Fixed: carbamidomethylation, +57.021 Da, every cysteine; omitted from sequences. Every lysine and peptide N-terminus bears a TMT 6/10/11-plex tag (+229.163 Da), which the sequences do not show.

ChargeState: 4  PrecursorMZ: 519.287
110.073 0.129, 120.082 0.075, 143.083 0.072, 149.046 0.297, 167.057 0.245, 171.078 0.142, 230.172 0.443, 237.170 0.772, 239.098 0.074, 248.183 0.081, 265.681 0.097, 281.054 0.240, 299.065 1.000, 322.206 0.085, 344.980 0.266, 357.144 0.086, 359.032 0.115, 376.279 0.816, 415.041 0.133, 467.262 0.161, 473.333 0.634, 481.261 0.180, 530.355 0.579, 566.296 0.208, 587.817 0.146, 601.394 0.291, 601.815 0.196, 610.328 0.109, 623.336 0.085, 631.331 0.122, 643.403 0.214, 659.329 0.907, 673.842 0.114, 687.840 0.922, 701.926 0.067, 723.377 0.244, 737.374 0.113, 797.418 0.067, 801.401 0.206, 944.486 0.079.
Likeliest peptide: GGP[Oxidation]GSRGFP[Oxidation]GADGVAGPK
P(correct): 0.65
Fragment annotation: {"120.082": "immonium F", "143.083": "int(GP[Oxidation]-28)", "171.078": "int(GP[Oxidation])", "230.172": "cleaved tag", "237.170": "y2^2", "265.681": "y3^2", "357.144": "int(P[Oxidation]GAD)", "376.279": "y1", "473.333": "y2", "481.261": "b8^2", "530.355": "y3", "566.296": "b10^2", "601.394": "y4", "601.815": "b11^2", "659.329": "b12^2", "687.840": "b13^2", "737.374": "b14^2", "797.418": "b7-17", "801.401": "b16^2", "944.486": "b8-17"}

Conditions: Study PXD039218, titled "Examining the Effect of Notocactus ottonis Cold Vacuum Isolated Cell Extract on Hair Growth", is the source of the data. Experimental condition: organism: Mus musculus; material: skin; treatment: vehicle (propylene glycol, ethanol, water); time: 1 week; fraction: 4. Protease for the digest: trypsin. The mass spectrometer used was Q Exactive, with HCD as the fragmentation method.